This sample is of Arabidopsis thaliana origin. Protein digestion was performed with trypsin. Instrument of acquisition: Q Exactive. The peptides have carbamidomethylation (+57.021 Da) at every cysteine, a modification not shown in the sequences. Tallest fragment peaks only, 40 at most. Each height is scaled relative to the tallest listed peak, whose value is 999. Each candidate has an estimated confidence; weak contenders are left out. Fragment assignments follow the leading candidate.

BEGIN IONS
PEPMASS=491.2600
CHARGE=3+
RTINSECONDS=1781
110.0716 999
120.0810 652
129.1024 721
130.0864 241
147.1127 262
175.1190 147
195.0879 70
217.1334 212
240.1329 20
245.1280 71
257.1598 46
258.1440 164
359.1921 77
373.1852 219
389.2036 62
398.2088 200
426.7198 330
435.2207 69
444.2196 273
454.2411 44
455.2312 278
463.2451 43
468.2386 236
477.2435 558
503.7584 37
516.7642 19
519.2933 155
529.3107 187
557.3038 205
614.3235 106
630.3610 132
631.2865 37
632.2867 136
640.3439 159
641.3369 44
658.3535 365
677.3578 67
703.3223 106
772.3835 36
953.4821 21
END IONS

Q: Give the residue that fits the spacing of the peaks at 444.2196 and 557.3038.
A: Gap 113.0842: leucine or isoleucine (L/I), residue mass 113.0841.

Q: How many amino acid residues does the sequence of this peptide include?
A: Length: 13 residues.

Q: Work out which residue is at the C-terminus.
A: Lysine, written K.

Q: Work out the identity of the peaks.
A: Imm-H (110.0716), y1-H2O (129.1024), Imm-F (120.0810), b9 2+ (477.2435), b6 (658.3535), b8 2+ (426.7198), b4 (444.2196), y1 (147.1127), y1-NH3 (130.0864), b9-H2O 2+ (468.2386), b3 (373.1852), internal PF-CO (217.1334), b5 (557.3038), b7 2+ (398.2088), a5 (529.3107), y2-NH3 (258.1440), b6-H2O (640.3439), y4 (519.2933), a6 (630.3610), internal PF (245.1280), internal HG (195.0879), y6 (677.3578), b7-H2O 2+ (389.2036), y2-H2O (257.1598), b9 (953.4821), b10-H2O 2+ (516.7642)

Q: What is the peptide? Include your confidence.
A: RSEAITHGTPFQK - almost certain

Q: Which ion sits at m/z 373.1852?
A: For m/z 373.1852, the assignment is b3: the first 3 residues (RSE), charge 1+.

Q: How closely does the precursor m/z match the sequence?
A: The mass error is +0.2 ppm, as the calculated m/z is 491.2599.

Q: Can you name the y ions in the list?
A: y1, y4 and y6.

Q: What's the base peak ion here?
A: At m/z 110.0716: Imm-H, corresponding to the immonium ion of histidine.